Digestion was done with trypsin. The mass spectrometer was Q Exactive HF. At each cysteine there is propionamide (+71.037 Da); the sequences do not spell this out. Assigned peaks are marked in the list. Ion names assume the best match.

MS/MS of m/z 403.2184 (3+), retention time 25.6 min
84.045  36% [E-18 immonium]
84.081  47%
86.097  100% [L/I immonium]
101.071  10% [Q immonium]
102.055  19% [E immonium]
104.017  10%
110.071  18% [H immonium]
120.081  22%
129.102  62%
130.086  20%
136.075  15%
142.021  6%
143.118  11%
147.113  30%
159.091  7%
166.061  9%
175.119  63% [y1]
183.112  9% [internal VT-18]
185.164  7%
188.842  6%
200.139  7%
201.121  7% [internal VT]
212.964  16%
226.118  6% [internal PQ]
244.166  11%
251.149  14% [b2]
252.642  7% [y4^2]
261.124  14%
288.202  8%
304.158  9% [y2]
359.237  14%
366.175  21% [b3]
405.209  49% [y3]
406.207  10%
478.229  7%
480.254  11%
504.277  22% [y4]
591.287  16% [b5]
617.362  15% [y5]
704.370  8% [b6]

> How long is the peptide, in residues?
It has 10 residues.

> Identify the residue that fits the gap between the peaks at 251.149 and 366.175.
The spacing of 115.026 matches aspartate (D), whose residue mass is 115.027.

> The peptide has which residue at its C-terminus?
Arginine, symbol R.

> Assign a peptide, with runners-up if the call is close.
IHDPQLVTER
Posterior probability: 99%

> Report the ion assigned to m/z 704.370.
The signal at m/z 704.370 is annotated b6: the first 6 residues (IHDPQL), charge 1+.

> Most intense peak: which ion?
Identity of m/z 86.097: L/I immonium - the immonium ion of leucine or isoleucine.